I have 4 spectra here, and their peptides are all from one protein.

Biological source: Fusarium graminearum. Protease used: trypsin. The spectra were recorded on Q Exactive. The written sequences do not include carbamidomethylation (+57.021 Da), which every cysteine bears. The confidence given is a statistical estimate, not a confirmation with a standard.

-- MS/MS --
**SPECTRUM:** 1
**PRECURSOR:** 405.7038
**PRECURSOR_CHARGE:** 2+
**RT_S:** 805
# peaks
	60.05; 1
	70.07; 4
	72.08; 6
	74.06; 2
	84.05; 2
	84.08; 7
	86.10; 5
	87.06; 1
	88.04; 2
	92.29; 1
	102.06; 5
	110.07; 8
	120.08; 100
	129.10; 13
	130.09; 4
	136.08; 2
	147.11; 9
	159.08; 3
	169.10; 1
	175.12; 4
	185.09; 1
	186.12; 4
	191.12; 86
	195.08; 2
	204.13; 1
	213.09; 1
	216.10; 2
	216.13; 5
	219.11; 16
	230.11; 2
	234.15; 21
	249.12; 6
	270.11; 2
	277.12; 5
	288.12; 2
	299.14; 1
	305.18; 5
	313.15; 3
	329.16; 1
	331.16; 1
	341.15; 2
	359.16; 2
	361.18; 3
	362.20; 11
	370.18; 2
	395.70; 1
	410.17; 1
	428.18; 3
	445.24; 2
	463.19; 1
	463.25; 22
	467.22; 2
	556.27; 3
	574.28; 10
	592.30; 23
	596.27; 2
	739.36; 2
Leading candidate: AFETGASK (firm, 99%)
Marked peaks:
60.05,imm S
74.06,imm T
84.05,imm E-H2O
84.08,imm K-NH3
102.06,imm E
120.08,imm F
129.10,y1-H2O+
130.09,y1-NH3+
147.11,y1+
159.08,internal TG
191.12,a2+
216.10,internal GAS
216.13,y2-H2O+
219.11,b2+
230.11,internal TGA
234.15,y2+
249.12,internal FE-CO
270.11,internal ETG-H2O
277.12,internal FE
288.12,internal ETG
305.18,y3+
359.16,internal ETGA
361.18,y7-H2O++
362.20,y4+
370.18,y7++
445.24,y5-H2O+
463.25,y5+
574.28,y6-H2O+
592.30,y6+
739.36,y7+

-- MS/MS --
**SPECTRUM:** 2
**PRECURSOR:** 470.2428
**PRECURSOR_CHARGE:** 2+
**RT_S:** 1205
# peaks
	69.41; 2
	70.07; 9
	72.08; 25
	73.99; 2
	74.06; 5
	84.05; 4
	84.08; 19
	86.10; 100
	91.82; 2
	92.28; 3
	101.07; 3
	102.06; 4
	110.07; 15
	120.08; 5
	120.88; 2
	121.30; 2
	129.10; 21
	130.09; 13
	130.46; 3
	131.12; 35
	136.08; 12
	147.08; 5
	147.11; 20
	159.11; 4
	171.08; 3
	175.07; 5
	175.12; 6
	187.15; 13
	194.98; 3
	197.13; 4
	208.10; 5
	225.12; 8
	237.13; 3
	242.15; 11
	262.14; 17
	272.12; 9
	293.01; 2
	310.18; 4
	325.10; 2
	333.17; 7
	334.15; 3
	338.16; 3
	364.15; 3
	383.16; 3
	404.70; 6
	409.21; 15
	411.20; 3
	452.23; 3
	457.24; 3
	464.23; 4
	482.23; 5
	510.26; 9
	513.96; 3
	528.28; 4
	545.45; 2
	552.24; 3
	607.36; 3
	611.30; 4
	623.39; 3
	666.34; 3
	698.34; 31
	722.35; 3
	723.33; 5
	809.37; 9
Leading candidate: LQSTTFDK (firm, 99%)
Marked peaks:
74.06,imm T
84.05,imm Q-NH3
84.08,imm K-NH3
86.10,imm L/I
101.07,imm Q
120.08,imm F
129.10,y1-H2O+
130.09,y1-NH3+
147.11,y1+
225.12,b2-NH3+
242.15,b2+
262.14,y2+
364.15,internal TFD
404.70,y7-H2O++
409.21,y3+
510.26,y4+
611.30,y5+
698.34,y6+
809.37,y7-NH3+

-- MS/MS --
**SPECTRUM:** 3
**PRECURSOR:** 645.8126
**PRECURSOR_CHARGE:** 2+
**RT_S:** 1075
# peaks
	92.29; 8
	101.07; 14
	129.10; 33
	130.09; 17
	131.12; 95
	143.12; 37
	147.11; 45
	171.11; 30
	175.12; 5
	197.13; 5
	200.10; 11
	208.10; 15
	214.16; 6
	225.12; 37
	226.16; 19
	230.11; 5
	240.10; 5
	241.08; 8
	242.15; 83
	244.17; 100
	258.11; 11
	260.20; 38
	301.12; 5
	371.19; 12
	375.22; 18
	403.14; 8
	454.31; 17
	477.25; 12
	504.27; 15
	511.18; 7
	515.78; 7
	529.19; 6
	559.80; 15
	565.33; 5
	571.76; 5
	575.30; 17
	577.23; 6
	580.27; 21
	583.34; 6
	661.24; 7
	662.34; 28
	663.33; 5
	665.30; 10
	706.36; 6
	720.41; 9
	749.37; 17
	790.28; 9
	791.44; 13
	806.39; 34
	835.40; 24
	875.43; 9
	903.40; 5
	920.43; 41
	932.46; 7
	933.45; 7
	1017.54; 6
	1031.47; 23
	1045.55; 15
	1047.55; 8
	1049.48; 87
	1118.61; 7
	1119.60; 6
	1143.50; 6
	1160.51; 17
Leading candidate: LQENGSSAEDIK (firm, 99%)
Marked peaks:
101.07,imm Q
129.10,y1-H2O+
130.09,y1-NH3+
147.11,y1+
214.16,a2+
225.12,b2-NH3+
230.11,internal QE-CO
240.10,internal QE-H2O
242.15,b2+
258.11,internal QE
260.20,y2+
371.19,b3+
375.22,y3+
403.14,internal SAED
504.27,y4+
575.30,y5+
580.27,y11-H2O++
662.34,y6+
749.37,y7+
806.39,y8+
903.40,y9-NH3+
920.43,y9+
1031.47,y10-H2O+
1049.48,y10+
1160.51,y11-NH3+
Probably co-isolated: AVAQQAHEPIPK, charge 2, m/z 644.85; its peaks: b2+ 171.11, y2+ 244.17, y4+ 454.31, y5+ 583.34, b7+ 706.36, y6+ 720.41, b8+ 835.40, b9+ 932.46, b10+ 1045.55

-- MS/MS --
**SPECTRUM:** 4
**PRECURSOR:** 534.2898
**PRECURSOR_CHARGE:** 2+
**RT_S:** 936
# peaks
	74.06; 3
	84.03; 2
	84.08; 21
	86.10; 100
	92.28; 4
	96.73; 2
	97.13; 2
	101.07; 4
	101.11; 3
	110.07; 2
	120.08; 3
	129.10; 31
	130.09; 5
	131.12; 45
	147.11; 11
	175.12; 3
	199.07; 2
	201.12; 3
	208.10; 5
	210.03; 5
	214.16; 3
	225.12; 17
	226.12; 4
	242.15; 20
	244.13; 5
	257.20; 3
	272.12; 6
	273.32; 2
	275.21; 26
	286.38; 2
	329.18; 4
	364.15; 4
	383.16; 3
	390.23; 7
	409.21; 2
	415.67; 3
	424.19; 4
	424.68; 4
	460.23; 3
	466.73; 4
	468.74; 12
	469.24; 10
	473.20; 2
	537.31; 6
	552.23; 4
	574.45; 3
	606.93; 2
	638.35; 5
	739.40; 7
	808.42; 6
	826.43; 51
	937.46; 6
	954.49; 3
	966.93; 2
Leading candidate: LQSTTFDKK (firm, 99%)
Marked peaks:
74.06,imm T
84.08,imm K-NH3
86.10,imm L/I
101.07,imm Q
101.11,imm K
120.08,imm F
129.10,y1-H2O+
130.09,y1-NH3+
147.11,y1+
214.16,a2+
225.12,b2-NH3+
242.15,b2+
244.13,internal DK
257.20,y2-H2O+
275.21,y2+
329.18,b3+
364.15,internal TFD
390.23,y3+
468.74,y8-H2O++
469.24,y8-NH3++
537.31,y4+
638.35,y5+
739.40,y6+
808.42,y7-H2O+
826.43,y7+
937.46,y8-NH3+
954.49,y8+

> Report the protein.
Translationally-controlled tumor protein homolog (FGRRES_02523, Q4IJT5, Gibberella zeae).

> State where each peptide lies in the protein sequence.
LQSTTFDK (73-80), LQSTTFDKK (73-81), LQENGSSAEDIK (98-109), AFETGASK (110-117).

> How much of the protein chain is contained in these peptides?
covered=29; length=170 residues; coverage=17%